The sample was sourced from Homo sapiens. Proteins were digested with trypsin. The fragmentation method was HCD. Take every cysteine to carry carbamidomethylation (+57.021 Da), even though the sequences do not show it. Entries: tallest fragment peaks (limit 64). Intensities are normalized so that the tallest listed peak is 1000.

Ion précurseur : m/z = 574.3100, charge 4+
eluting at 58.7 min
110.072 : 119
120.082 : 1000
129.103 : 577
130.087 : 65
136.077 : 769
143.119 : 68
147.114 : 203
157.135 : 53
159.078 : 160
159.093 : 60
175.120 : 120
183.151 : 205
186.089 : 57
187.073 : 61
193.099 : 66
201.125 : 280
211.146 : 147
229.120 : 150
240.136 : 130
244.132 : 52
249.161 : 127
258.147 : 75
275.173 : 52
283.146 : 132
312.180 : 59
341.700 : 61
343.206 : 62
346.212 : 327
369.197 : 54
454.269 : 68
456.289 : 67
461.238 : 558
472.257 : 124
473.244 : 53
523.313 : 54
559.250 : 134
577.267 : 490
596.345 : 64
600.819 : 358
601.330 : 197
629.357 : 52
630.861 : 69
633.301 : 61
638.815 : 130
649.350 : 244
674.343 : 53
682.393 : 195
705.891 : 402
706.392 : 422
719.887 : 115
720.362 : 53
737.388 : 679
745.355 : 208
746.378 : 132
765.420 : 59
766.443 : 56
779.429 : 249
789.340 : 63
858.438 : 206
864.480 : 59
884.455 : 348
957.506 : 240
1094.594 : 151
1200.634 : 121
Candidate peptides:
* KEGFDPAIVKDPLFYLDAQK | 99%
Modifications: none; Molecular formula: C108H164N24O31; Calculated mass: 2293.1994 Da; Precursor error: +5.0 ppm; Protein: Long-chain fatty acid transport protein 4 (SLC27A4, Q6P1M0); Residues: 603-622; Species: Homo sapiens; Stretches of unproven order: K1-E2, G3-D5, P6-A7, K10-D11, Y15-L16
Assignments: y1 = 147.114, y2 = 275.173, y3 = 346.212, y4 = 461.238, y6 = 737.388, y6 2+ = 369.197, y7 = 884.455, y9 = 1094.594, b2 = 258.147, b5 = 577.267, b7 = 745.355, b8 = 858.438, b9 = 957.506, b11 = 1200.634, b11 2+ = 600.819, b12 2+ = 649.350, b13 2+ = 705.891, b14 2+ = 779.429, y1-H2O = 129.103, y1-NH3 = 130.087, y6-NH3 = 720.362, y13-H2O 2+ = 766.443, b2-H2O = 240.136, b5-H2O = 559.250, EG-CO internal = 159.078, PL-CO internal = 183.151, EG internal = 187.073, LD-CO internal = 201.125, PL internal = 211.146, LD internal = 229.120, KD internal = 244.132, KDPL internal = 454.269, DPLF internal = 473.244, F immonium = 120.082, Y immonium = 136.077, b13 2+ isotope = 706.392